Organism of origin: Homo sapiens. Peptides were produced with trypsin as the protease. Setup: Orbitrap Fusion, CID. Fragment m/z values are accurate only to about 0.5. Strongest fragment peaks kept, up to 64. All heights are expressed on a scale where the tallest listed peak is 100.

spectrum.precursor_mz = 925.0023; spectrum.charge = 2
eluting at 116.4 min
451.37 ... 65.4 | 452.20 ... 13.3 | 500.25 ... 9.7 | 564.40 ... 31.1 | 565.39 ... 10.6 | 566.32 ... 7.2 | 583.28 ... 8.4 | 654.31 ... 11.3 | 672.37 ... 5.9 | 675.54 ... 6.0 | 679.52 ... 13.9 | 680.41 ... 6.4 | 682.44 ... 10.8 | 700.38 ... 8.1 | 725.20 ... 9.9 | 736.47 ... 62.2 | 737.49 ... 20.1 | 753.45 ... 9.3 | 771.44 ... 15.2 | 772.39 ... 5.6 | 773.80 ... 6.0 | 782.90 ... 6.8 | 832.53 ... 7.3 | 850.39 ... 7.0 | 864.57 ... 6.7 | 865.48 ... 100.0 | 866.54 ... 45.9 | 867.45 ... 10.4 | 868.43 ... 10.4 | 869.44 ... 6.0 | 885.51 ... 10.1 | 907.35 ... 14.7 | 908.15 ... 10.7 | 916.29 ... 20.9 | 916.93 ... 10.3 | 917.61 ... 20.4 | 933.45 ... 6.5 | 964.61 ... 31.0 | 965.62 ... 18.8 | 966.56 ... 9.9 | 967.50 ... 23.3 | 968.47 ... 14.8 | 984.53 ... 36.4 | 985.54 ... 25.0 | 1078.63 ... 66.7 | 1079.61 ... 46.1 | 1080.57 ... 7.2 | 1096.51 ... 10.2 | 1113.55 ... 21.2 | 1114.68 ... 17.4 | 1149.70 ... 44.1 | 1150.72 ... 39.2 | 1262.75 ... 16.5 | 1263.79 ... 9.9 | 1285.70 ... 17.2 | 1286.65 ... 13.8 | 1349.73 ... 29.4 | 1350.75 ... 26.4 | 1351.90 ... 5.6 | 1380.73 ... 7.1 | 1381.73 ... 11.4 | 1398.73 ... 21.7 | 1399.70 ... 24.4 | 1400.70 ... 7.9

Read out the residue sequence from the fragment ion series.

The precursor has m/z 925.0023 and charge 2+, which gives a neutral mass of 1847.990 Da.

y series (read from the C-terminus; start 19.018, water plus a proton):
y1 451.37: +432.35 = K(+304.21)
y2 564.40: +113.03 = L/I
y3 679.52: +115.12 = D
y4 736.47: +56.95 = G
y5 865.48: +129.01 = E
y6 964.61: +99.13 = V
y7 1078.63: +114.02 = N
y8 1149.70: +71.07 = A
y9 1262.75: +113.05 = L/I
y10 1349.73: +86.98 = S
Mass difference, last y ion to MH+: 499.27 = a stretch of undetermined residues

Series: b; read from: N-terminus; start: a proton (1.007):
b ion 500.25: +499.24 = a stretch of undetermined residues
b ion 700.38: +200.13 = a gap that may be A + E, or L/I + S, or T + V (this step gives no order)
b ion 771.44: +71.06 = A
b ion 885.51: +114.07 = N
b ion 984.53: +99.02 = V
b ion 1113.55: +129.02 = E
b ion 1285.70: +172.15 = a gap that may be A + T, or D + G (this step gives no order)
b ion 1398.73: +113.03 = L/I
From: last b ion; to: whole peptide (MH+ - H2O); difference: 432.26 = K(+304.21)

Combined: {499.24}SLANVEGDLK(+304.21). These steps give only the mass of each gap. Any L could be I.

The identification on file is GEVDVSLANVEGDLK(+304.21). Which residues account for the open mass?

Gap 499.24 -> GEVDV (499.228)
Its calculated mass is 1847.980 Da, and the precursor gives 1847.990.

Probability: 0.99
Assigned peaks: 451.37 is y1, 452.20 is y1 isotope, 500.25 is b5, 564.40 is y2, 565.39 is y2 isotope, 672.37 is a7, 675.54 is y10^2, 679.52 is y3, 680.41 is y3 isotope, 682.44 is b7-H2O, 700.38 is b7, 725.20 is y11^2, 736.47 is y4, 737.49 is y4 isotope, 753.45 is b8-H2O, 771.44 is b8, 772.39 is b8 isotope, 865.48 is y5, 866.54 is y5 isotope, 868.43 is b9-NH3, 869.44 is b9-NH3 isotope, 885.51 is b9, 916.29 is precursor-H2O^2, 964.61 is y6, 965.62 is y6 isotope, 967.50 is b10-NH3, 968.47 is b10-NH3 isotope, 984.53 is b10, 985.54 is b10 isotope, 1078.63 is y7, 1079.61 is y7 isotope, 1096.51 is b11-NH3, 1113.55 is b11, 1114.68 is b11 isotope, 1149.70 is y8, 1150.72 is y8 isotope, 1262.75 is y9, 1263.79 is y9 isotope, 1285.70 is b13, 1286.65 is b13 isotope, 1349.73 is y10, 1350.75 is y10 isotope, 1380.73 is b14-H2O, 1381.73 is b14-NH3, 1398.73 is b14